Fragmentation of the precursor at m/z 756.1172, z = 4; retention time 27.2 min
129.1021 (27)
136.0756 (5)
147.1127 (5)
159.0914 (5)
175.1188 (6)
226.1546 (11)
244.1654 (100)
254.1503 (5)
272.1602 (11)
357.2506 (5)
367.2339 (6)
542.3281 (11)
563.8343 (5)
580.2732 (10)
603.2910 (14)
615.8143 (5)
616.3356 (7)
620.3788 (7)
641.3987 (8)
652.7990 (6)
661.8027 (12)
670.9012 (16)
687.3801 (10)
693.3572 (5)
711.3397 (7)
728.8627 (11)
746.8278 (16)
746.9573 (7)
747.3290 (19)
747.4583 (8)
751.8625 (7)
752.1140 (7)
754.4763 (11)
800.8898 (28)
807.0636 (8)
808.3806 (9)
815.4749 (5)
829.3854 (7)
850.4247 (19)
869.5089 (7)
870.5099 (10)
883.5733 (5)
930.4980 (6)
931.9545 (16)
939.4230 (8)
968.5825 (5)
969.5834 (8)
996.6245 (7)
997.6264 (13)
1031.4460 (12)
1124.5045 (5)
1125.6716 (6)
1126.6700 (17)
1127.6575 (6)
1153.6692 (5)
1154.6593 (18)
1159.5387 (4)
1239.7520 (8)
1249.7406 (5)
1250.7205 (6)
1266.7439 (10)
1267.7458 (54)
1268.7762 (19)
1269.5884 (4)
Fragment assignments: 175.1188 is y1 +R | 616.3356 is y5 | 687.3801 is y6 +A | 815.4749 is y7 +K | 930.4980 is y8 +D | 615.8143 is y10²⁺ +NW | 728.8627 is y12²⁺ +PE | 800.8898 is y14²⁺ +GS | 850.4247 is y15²⁺ +V | 931.9545 is y16²⁺ +Y | 603.2910 is b5 | 829.3854 is b7 +PE | 1031.4460 is b9 +SD | 1159.5387 is b10 +K | 580.2732 is b10²⁺ | 661.8027 is b11²⁺ +Y | 711.3397 is b12²⁺ +V | 652.7990 is b11-H2O²⁺ | 751.8625 is prec-NH3⁴⁺ | 136.0756 is Y immonium | 159.0914 is W immonium | 752.1140 is prec-NH3⁴⁺ 13C
Ranking:
- LSMRDPESDKYVGSPENWDKAEQALR	very strong
Mods: none; Molecular formula: C129H201N37O45S; Calculated mass: 3020.4298 Da; Precursor mass error: +3.3 ppm; Intensity explained: 28%; Bonds covered: 13 of 25; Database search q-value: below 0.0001; Organism: Akkermansia muciniphila; Precursor neutral mass: 3020.440 Da
Another precursor seems to contribute: GLTIENKIVGGAIPK (2+), giving 147.1127 is y1 | 244.1654 is y2 | 272.1602 is b3 | 357.2506 is y3 | 542.3281 is y6 | 641.3987 is y7 | 754.4763 is y8 | 869.5089 is b8 | 968.5825 is b9 | 996.6245 is y10 | 1266.7439 is b13

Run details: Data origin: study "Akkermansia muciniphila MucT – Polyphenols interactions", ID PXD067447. Sample species: Akkermansia muciniphila ATCC BAA-835. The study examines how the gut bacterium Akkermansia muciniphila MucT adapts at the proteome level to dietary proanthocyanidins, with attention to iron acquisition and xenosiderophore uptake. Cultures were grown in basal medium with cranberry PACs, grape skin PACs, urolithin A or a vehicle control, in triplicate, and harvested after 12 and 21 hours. Conditions of this sample: strain: MucT (ATCC BAA-835); material: cells; medium: basal medium; treatment: vehicle control; time: 12 h. The proteins underwent trypsin digestion. Spectra from Orbitrap Exploris 480, fragmentation method HCD.